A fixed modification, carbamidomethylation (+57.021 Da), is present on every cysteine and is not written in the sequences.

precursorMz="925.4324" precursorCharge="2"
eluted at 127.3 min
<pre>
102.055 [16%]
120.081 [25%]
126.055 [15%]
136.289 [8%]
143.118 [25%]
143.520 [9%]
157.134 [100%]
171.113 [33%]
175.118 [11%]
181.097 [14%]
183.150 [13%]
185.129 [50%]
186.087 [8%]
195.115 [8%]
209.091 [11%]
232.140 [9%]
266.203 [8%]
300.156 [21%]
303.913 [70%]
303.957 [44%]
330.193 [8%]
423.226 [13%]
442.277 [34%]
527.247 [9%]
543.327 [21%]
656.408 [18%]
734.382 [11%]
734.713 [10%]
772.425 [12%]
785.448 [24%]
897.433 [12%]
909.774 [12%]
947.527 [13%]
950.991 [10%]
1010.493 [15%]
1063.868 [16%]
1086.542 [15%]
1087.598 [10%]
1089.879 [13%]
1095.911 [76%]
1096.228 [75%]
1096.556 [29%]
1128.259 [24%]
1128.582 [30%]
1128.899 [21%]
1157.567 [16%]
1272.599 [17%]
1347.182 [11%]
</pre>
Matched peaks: 897.43 = y7; 1010.49 = y8; 1157.57 = y9; 1272.60 = y10; 171.11 = b2; 300.16 = b3; 143.12 = a2; 102.06 = imm. E; 120.08 = imm. F
Suggested sequence: GLEFMDFLEDELTYK
Reliability: 0.90
Formula: C85H124N16O28S; Theoretical neutral mass: 1848.8492 Da; Precursor mass error: +0.6 ppm; Matched intensity: 17%; Bonds covered: 6 of 14; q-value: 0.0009; Source protein: Stabilin-1 (Stab1, Q8R4Y4)

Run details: The material is from Mus musculus. Recorded for this sample: genotype: wild type; health: healthy. The digestion used trypsin. Spectra were acquired by HCD fragmentation; the instrument was Q Exactive HF-X.